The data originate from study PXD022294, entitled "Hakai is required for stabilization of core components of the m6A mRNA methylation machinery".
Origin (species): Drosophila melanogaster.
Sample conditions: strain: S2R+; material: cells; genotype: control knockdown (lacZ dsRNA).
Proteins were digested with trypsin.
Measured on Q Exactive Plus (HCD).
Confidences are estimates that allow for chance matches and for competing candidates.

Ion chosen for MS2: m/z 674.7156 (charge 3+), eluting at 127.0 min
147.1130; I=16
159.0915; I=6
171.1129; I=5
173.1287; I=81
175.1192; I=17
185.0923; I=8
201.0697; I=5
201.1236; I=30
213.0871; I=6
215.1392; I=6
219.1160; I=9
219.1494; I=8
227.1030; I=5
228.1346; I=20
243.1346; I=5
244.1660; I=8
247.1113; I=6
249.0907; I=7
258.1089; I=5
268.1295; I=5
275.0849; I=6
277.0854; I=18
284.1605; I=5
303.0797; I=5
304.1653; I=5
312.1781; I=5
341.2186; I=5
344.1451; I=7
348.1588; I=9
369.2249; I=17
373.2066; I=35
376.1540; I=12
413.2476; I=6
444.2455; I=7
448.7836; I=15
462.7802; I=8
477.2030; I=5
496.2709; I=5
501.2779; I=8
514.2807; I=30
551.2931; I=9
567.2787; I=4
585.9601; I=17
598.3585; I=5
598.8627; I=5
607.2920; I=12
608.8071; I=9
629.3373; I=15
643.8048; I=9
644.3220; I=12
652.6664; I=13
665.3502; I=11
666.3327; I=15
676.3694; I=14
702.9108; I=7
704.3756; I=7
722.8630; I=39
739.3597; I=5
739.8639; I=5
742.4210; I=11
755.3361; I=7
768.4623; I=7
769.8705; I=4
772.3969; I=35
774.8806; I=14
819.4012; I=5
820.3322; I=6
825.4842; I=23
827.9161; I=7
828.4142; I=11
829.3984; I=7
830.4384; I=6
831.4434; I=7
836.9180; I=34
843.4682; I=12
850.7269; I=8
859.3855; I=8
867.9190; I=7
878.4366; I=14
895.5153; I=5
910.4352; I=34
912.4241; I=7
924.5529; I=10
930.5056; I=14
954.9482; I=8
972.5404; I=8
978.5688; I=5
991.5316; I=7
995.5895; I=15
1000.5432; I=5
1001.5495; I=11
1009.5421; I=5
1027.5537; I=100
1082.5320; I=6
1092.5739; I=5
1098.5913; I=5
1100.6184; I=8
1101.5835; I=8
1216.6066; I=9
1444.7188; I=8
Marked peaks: 175.1192 y1, 501.2779 y4, 629.3373 y5, 742.4210 y6, 843.4682 y7, 930.5056 y8, 1027.5537 y9, 514.2807 y9++, 1098.5913 y10, 228.1346 b2, 341.2186 b3, 825.4842 b7, 413.2476 b7++, 924.5529 b8, 462.7802 b8++, 995.5895 b9, 1009.5421 y9-H2O, 978.5688 b9-NH3
Rank 1: VQLKLENVAPSTLQQPTR
Confidence in the match: 99%
Modified residues: none
Error: -1.0 ppm
Matched intensity: 26%
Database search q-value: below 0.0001
Precursor neutral mass: 2021.125 Da
Residues the ladder does not order: V1-Q2, K4-N7, Q15-T17